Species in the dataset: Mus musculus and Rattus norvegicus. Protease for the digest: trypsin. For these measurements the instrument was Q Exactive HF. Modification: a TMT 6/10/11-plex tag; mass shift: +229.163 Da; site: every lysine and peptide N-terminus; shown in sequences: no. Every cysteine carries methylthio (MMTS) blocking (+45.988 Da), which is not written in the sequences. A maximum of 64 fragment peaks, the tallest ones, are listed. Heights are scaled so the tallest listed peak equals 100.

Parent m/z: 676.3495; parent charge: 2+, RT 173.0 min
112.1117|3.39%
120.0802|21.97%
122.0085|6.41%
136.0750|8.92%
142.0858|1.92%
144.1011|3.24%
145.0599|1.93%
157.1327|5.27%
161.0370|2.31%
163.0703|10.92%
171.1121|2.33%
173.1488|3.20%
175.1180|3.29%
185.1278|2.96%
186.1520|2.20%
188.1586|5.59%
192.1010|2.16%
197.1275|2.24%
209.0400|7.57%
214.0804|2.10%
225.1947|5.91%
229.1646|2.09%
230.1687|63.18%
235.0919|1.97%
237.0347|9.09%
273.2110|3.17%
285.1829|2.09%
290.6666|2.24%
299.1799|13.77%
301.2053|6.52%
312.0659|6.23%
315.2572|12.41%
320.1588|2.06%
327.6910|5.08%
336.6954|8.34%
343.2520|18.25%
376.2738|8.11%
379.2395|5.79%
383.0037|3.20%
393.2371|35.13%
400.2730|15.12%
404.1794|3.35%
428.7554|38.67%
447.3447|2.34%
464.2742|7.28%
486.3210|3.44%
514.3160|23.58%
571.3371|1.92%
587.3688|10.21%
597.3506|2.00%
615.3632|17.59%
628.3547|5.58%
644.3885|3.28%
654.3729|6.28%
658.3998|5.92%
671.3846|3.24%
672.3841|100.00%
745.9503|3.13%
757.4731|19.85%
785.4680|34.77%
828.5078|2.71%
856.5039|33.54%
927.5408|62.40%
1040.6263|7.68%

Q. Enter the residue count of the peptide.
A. 12 residues.

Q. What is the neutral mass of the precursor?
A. It is 1350.684 Da, since (m/z − 1.00728) × 2 gives that value.

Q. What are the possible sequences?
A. LGNTGIAALCSG
Confidence: 99%

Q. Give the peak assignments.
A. 672.3841 [b5], 230.1687 [whole tag], 927.5408 [b8], 785.4680 [b6], 856.5039 [b7], 514.3160 [b3], 757.4731 [a6], 343.2520 [b1], 615.3632 [b4], 400.2730 [b2], 315.2572 [a1], 163.0703 [y2], 587.3688 [a4], 237.0347 [CS internal], 1040.6263 [b9], 209.0400 [CS-CO internal], 654.3729 [b5-H2O], 312.0659 [y3], 157.1327 [IA-CO internal], 486.3210 [a3], 644.3885 [a5], 185.1278 [IA internal], 828.5078 [a7], 171.1121 [GI internal], 597.3506 [b4-H2O], 145.0599 [y2-H2O]